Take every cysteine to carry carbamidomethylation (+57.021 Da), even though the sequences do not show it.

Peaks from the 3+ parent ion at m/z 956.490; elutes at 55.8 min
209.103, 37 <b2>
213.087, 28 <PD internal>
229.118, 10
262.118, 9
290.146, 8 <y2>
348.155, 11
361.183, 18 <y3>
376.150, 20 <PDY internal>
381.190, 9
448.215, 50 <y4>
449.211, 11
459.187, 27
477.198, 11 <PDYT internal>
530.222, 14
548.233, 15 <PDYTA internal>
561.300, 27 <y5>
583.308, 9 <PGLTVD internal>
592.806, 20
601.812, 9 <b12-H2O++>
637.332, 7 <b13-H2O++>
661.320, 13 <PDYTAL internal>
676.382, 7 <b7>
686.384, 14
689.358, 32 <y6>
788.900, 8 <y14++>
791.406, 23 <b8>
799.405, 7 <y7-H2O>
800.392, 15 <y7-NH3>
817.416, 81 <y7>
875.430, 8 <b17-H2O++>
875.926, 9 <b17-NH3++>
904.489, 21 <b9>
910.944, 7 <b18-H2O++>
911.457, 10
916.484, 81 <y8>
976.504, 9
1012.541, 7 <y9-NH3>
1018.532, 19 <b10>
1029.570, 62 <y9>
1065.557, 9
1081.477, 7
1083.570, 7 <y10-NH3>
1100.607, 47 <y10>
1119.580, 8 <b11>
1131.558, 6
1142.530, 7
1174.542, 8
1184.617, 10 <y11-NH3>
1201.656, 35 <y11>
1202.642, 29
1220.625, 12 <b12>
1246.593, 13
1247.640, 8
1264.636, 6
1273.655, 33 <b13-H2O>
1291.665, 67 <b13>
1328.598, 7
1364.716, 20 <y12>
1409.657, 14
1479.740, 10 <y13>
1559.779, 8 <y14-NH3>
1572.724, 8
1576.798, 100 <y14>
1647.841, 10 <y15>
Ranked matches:
- AHPGLTVDLNTTAPDYTALVQQISADR - 0.99
Elemental formula: C124H199N35O43
Monoisotopic mass: 2866.4461 Da
Intensity explained: 79%
Source protein: Sugar transporter sugar binding protein (FRAAL0960, Q0RS39)
Location: 89-115
Measured neutral mass: 2866.448 Da
Probable co-eluting peptide: VEIYYDDDASLDVLAGR (2+), giving b2 229.118, y11 1131.558, y12 1246.593, y13 1409.657, y14 1572.724

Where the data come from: organism=Frankia alni ACN14a. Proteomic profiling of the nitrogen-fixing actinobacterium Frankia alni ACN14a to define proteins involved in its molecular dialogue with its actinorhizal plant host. The sample was digested using trypsin. Acquisition instrument: Q Exactive.